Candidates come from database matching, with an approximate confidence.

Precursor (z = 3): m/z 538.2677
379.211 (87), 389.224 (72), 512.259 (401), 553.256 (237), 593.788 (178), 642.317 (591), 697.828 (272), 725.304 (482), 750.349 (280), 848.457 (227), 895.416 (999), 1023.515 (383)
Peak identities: 379.211 = y3 +FGR | 553.256 = y4 +C[Propionamide] | 725.304 = y6 +GD | 895.416 = y8 +GI | 1023.515 = y9 +K | 512.259 = y9++ | 593.788 = y10++ +Y | 642.317 = y11++ +P | 750.349 = y13++ +SE | 697.828 = y12-H2O++
Peptide call: LSEPYKGIGDC[Propionamide]FGR
Estimated confidence: 90%
Modified residues: propionamide on C11
Molecular formula: C71H109N19O22S
Matched intensity: 93%
Bond coverage: 8 of 13
Order not shown by the fragments: S2-E3, G7-I8, G9-D10, F12-R14

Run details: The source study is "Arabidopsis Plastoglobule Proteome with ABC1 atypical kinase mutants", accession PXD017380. The sample was obtained from Arabidopsis thaliana. Conditions of this sample: strain: Col-0; time: 2.5 weeks growth; medium: soil, 16 hour photoperiod. Proteins were cut into peptides with trypsin. Data were collected on Q Exactive.